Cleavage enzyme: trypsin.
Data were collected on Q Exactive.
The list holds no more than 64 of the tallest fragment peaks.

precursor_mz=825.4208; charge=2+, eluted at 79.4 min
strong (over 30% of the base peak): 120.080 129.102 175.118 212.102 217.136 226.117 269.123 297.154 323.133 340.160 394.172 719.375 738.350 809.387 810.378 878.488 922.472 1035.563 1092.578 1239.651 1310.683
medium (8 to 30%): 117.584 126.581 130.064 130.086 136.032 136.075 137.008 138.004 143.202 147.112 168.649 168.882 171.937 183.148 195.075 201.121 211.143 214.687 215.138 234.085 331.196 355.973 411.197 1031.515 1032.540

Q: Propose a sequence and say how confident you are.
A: NPGAAFGLLAGSSNAFR
Conf.: 99%
Could also be: -

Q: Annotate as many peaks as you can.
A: {"imm(F)": 120.080, "y1": 175.118, "b2-NH3": 195.075, "b2": 212.102, "internal PGA": 226.117, "b3": 269.123, "internal PGAA": 297.154, "b4-NH3": 323.133, "b4": 340.160, "b5-NH3": 394.172, "b5": 411.197, "y7": 738.350, "y8": 809.387, "y9": 922.472, "y10": 1035.563, "y11": 1092.578, "y12": 1239.651, "y13": 1310.683}